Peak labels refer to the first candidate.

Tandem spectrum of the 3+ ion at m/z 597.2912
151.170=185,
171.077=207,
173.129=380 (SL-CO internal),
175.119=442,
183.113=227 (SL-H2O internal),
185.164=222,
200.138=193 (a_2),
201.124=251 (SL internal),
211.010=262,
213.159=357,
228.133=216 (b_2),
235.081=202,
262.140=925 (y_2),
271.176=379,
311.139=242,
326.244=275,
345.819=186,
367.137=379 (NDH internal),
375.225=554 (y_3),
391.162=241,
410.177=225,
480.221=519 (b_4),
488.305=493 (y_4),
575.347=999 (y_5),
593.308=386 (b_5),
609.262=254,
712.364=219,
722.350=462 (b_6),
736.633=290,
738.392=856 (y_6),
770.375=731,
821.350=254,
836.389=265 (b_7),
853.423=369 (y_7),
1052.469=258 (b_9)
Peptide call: LNDHLENTDYSLLDK
Confidence: 99%
Lower-ranked matches: none close
PTMs: none
Bonds covered: 11 of 14
Observed mass: 1788.852 Da
Stretches of unproven order: L1-N2, D3-H4, D14-K15

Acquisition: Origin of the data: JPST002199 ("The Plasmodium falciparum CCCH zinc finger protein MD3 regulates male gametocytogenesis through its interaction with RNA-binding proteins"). Sample conditions: organism: Plasmodium falciparum. The peptides result from digestion with trypsin. Fragmentation used: HCD.